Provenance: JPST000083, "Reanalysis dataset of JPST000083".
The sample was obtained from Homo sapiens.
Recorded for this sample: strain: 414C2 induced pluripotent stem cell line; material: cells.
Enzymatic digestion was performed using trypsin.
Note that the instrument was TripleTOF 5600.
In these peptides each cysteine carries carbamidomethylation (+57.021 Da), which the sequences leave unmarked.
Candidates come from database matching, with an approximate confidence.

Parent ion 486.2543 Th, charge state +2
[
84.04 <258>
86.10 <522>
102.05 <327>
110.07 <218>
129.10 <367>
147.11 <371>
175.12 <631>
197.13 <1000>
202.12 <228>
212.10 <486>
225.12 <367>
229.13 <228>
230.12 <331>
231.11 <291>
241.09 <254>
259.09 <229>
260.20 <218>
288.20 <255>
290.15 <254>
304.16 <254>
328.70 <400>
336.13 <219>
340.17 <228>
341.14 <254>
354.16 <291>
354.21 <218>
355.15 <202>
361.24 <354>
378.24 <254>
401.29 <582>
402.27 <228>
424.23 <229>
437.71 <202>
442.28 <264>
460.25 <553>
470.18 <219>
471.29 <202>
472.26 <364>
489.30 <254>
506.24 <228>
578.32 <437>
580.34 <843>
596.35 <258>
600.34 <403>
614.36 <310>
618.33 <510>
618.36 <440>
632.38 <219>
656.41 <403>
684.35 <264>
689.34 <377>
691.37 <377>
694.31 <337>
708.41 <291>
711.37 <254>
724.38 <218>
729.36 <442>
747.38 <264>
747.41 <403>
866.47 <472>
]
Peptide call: [Gln->pyro-Glu]-QIEEQTIK
ID confidence: secure
Modified residues: cyclisation to pyroglutamate on the N-terminus
Calculated mass: 970.4971 Da
Matched intensity: 32%
Bonds covered: 6 of 7
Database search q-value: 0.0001
From protein: Radixin (RDX, P35241)
Residues: 353-360
Explained peaks:
197.13  a2
86.10  Imm-L/I
618.33  y5
729.36  y6-H2O
600.34  y5-H2O
147.11  y1
129.10  y1-H2O
225.12  b2
361.24  y3
694.31  b6-H2O
102.05  Imm-E
354.16  b3
747.38  y6
84.04  a1
489.30  y4
260.20  y2
471.29  y4-H2O